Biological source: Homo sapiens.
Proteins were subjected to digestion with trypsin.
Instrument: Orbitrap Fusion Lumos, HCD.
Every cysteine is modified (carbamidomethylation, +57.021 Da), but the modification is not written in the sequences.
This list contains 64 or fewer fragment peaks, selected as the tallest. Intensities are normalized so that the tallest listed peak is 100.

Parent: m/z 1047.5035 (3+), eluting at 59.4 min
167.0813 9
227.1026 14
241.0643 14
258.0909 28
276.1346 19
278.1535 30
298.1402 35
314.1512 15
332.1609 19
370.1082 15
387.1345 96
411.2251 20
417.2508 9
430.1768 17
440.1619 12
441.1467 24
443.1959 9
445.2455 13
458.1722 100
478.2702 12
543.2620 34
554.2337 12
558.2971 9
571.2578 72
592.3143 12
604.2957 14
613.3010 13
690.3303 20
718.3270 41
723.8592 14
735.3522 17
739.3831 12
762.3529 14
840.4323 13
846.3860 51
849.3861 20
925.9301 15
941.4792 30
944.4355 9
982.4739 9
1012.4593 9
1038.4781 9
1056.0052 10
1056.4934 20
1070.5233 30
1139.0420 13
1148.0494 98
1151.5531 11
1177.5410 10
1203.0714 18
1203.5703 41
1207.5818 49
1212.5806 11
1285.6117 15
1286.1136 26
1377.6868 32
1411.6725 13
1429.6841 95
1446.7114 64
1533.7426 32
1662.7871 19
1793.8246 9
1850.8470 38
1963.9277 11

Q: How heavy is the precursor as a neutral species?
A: Neutral mass: 3139.489 Da; formula: (m/z − 1.00728) × 3.

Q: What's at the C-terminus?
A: The residue is lysine (K).

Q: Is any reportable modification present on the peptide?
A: No.

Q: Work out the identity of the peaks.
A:
278.1535  y(2) +MK
478.2702  y(4) +SI
592.3143  y(5) +N
739.3831  y(6) +F
840.4323  y(7) +T
941.4792  y(8) +T
1070.5233  y(9) +E
1207.5818  y(10) +H
604.2957  y(10) 2+
1377.6868  y(12) +GI
258.0909  b(2) +CP
387.1345  b(3) +E
458.1722  b(4) +A
571.2578  b(5) +I
718.3270  b(6) +F
846.3860  b(7) +Q
1177.5410  b(10) +PSF
1446.7114  y(13)-H2O
723.8592  y(13)-H2O 2+
1533.7426  y(14)-H2O
1662.7871  y(15)-H2O
440.1619  b(4)-H2O
1012.4593  b(9)-H2O
430.1768  a(4)
543.2620  a(5)
690.3303  a(6)
227.1026  int(PE)
276.1346  int(FQ)
298.1402  int(PEA)
314.1512  int(PSF-H2O)
332.1609  int(PSF)
411.2251  int(PEAI)
445.2455  int(PSFL)
558.2971  int(PEAIF)

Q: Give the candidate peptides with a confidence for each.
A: {"CPEAIFQPSFLGIESSGIHETTFNSIMK": "99%"}

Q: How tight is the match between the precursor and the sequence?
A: Error in ppm: -3.4 (calculated m/z 1047.5071).

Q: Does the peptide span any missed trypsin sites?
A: None were missed.